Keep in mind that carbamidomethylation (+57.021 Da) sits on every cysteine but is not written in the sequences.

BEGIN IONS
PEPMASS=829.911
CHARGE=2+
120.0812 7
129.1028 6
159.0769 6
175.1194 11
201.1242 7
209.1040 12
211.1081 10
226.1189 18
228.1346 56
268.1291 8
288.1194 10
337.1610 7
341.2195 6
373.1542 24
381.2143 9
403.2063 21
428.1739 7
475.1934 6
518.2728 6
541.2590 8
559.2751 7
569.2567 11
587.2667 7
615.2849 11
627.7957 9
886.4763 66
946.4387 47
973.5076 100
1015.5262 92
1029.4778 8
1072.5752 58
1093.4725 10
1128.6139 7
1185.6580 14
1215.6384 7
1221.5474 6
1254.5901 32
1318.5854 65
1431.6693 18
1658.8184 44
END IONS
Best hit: VQIPQM(ox)PFSPDGGNR 0.90
Calculated mass: 1657.7882 Da
Intensity explained: 38%
Bond coverage: 7 of 14
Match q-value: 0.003
Observed mass: 1657.807 Da
Fragment annotation: [(120.0812, "Imm-F"), (175.1194, "y_1"), (211.1081, "b_2-NH3"), (228.1346, "b_2"), (341.2195, "b_3"), (373.1542, "int PQM(ox)"), (403.2063, "y_4"), (615.2849, "y_6"), (946.4387, "y_9"), (1029.4778, "y_10-CH4SO"), (1093.4725, "y_10"), (1254.5901, "y_12-CH4SO"), (1318.5854, "y_12"), (1431.6693, "y_13")]

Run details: The biological source of the sample is Sordaria macrospora. Experimental condition: material: mycelium; medium: Sordaria Westergaard's medium with 50 nM biotin and 40 mg/L arginine; time: 4 days growth; treatment: biotin boost 10 µM, 30 min; extract: biotin affinity purification (Strep-Tactin). Proteins were cut into peptides with trypsin. Instrument | Q Exactive HF. The software merged each recognised isotope cluster into one peak at charge 1.